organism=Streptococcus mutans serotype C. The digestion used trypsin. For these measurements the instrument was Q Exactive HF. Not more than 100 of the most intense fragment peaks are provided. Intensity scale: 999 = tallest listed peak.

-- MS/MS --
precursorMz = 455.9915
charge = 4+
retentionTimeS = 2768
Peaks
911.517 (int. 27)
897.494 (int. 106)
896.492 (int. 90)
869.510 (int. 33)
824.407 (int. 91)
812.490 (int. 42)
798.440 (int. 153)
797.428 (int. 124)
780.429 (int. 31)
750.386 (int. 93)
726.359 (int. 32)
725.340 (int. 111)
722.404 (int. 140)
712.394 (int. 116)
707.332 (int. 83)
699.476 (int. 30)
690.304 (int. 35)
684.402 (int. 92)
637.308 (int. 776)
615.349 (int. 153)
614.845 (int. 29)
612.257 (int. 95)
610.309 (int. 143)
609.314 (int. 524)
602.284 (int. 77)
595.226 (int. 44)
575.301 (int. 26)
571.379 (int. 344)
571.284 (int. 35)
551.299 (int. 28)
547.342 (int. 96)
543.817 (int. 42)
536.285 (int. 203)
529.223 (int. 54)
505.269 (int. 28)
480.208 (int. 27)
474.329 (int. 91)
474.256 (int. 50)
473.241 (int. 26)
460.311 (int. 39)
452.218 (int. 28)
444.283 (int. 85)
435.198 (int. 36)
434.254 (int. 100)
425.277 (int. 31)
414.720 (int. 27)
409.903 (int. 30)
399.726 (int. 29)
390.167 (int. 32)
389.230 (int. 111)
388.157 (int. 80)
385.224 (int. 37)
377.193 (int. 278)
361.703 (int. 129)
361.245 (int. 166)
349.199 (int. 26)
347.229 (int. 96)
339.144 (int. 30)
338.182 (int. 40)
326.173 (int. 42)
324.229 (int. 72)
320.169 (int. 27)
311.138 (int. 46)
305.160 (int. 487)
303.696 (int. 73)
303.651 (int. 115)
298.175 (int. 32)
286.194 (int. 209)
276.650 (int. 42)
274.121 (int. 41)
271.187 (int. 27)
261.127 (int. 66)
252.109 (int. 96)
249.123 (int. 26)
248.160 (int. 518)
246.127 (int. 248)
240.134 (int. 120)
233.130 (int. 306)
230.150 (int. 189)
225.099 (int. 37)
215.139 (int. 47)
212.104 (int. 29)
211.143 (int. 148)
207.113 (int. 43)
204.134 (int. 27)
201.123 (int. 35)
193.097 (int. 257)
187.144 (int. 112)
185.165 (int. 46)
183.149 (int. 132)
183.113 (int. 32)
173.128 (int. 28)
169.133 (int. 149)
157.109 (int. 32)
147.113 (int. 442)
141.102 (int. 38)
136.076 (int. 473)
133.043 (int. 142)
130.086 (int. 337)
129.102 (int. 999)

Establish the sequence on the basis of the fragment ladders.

From precursor m/z 455.9915 and charge 4+, the neutral mass comes to 1819.937 Da.

y ions, from the C-terminus, starting at water plus a proton (19.018):
y1 147.113: +128.095 = K
y2 248.160: +101.047 = T
y3 347.229: +99.069 = V
y4 460.311: +113.082 = L/I
y5 547.342: +87.031 = S
y6 684.402: +137.060 = H
y7 798.440: +114.038 = N
y8 911.517: +113.077 = L/I
Last y ion to whole peptide (MH+): 909.43 = a stretch that the mass alone does not identify

For the b series, read from the N-terminus and start from a proton (1.007):
b 377.193: +376.186 = a stretch that the mass alone does not identify
b 637.308: +260.115 = a gap that could be L/I + M(+15.99), or P + Y
b 750.386: +113.078 = L/I

The complement of y 911.517 lies 160.05 from b 750.386: C(+57.02)

Partial sequence: <376.186><260.115>LC[+57.0215]LNHSLVTK. L stands for leucine or isoleucine, which have the same mass.

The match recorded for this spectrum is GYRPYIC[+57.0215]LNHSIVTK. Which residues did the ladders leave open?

GYR accounts for the 376.186 gap (calc. 376.186).
PY accounts for the 260.115 gap (calc. 260.116).
Peptide mass: 1819.940 Da (calculated).

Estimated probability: 0.99
Peaks accounted for:
m/z 129.10: y(1)-H2O
m/z 130.09: y(1)-NH3
m/z 133.04: C(cam) immonium
m/z 136.08: Y immonium
m/z 147.11: y(1)
m/z 193.10: a(2)
m/z 230.15: y(2)-H2O
m/z 248.16: y(2)
m/z 320.17: int. HSI-H2O
m/z 338.18: int. HSI
m/z 347.23: y(3)
m/z 349.20: a(3)
m/z 377.19: b(3)
m/z 399.73: y(7)^2
m/z 460.31: y(4)
m/z 536.29: y(9)^2
m/z 547.34: y(5)
m/z 609.31: a(5)
m/z 637.31: b(5)
m/z 684.40: y(6)
m/z 750.39: b(6)
m/z 780.43: y(7)-H2O
m/z 798.44: y(7)
m/z 911.52: y(8)
Further peaks fit a co-eluting peptide: KAHPYSIVIPPPNVTGK [z=4] - y(2) 204.13, b(4) 434.25, y(6) 615.35, y(7) 712.39, b(7) 797.43, b(8) 896.49